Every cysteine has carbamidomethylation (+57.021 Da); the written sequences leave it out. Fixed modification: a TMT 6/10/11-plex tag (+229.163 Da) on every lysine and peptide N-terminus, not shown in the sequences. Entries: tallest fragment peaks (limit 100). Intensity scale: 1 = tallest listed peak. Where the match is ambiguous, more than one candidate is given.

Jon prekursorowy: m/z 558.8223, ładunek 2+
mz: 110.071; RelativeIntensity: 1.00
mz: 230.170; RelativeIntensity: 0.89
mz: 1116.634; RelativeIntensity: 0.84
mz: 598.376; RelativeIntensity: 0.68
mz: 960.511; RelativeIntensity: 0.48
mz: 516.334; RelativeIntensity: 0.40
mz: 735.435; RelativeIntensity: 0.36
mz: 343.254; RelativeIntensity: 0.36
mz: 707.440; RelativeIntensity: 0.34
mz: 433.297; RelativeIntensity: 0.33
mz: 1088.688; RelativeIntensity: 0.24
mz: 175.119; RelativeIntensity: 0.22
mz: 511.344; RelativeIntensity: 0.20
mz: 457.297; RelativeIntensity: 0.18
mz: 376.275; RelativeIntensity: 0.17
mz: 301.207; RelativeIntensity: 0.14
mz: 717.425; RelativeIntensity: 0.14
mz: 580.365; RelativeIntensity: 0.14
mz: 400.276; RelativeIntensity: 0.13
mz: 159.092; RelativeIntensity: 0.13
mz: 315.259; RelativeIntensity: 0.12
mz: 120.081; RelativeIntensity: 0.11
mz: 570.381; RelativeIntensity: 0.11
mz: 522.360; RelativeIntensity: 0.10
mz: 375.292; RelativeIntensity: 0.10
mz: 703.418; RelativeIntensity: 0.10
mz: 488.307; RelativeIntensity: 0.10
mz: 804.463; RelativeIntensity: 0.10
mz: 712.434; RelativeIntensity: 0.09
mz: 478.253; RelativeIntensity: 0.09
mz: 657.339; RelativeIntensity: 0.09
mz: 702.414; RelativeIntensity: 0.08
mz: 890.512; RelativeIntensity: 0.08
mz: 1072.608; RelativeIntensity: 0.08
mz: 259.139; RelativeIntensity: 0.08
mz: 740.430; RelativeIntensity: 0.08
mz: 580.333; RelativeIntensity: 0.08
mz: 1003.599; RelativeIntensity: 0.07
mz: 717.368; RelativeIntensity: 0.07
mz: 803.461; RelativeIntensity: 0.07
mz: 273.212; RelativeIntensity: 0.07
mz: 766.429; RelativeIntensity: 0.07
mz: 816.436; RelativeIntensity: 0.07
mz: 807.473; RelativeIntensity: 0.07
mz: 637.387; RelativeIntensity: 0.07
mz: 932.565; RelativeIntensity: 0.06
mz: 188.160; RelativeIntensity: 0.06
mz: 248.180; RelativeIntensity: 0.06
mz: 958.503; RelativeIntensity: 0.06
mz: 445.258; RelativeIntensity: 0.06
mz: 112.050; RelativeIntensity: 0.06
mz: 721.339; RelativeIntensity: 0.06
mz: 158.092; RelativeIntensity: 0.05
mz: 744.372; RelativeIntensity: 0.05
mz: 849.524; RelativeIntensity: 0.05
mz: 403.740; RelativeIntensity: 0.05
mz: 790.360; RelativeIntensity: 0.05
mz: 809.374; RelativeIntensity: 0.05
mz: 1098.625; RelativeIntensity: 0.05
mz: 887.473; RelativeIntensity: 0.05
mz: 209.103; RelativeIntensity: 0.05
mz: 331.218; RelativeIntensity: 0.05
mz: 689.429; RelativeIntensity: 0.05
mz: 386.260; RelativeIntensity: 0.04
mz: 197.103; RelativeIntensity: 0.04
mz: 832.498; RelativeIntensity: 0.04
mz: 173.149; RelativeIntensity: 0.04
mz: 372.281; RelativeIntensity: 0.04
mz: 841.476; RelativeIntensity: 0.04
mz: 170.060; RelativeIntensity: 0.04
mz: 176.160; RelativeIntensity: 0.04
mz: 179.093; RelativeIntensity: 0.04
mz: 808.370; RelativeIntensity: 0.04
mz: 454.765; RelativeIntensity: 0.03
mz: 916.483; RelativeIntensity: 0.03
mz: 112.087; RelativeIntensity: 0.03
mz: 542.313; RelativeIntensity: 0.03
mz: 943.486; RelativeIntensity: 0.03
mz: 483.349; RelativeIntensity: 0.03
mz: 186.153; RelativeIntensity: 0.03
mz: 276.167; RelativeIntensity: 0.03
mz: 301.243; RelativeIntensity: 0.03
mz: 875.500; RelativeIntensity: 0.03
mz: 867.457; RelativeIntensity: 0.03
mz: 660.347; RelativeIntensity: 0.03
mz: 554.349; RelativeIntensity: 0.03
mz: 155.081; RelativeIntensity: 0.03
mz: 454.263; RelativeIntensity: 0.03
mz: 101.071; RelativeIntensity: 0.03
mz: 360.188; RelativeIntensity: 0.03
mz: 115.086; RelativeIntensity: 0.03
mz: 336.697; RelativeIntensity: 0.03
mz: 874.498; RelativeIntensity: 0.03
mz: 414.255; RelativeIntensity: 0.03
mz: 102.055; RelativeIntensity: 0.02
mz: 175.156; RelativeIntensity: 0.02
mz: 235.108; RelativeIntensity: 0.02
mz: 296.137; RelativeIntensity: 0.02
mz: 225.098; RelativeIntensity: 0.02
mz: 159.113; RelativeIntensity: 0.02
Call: AVGPWTTR - highly likely
Mods: only the fixed ones
Molecular formula: C48[13C]4H82N13[15N]O13
Share of listed intensity explained: 28%
Bond coverage: 7 of 7
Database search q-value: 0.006
From protein: Dual oxidase 2 (DUOX2, Q9NRD8)
Residues: 1335-1342
Fragment assignments:
175.119	y1 +R
276.167	y2 +T
660.347	y5 +PWT
717.368	y6 +G
816.436	y7 +V
301.207	b1 +A
400.276	b2 +V
457.297	b3 +G
554.349	b4 +P
740.430	b5 +W
841.476	b6 +T
158.092	y1-NH3
259.139	y2-NH3
360.188	y3-NH3
273.212	a1
372.281	a2
712.434	a5
1116.634	precursor
112.087	imm R-NH3
159.092	imm W
230.170	cleaved tag

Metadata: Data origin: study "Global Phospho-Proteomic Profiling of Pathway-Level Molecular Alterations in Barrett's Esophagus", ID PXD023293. The sample material stems from Homo sapiens. The sample: material: esophageal biopsy; multiplexed: Barrett's esophagus, paired adjacent normal and non-Barrett's control biopsies. Digest: trypsin. Acquisition instrument: Q Exactive HF-X. Multiply charged fragments may be listed at their singly charged m/z, since the data were charge-deconvoluted.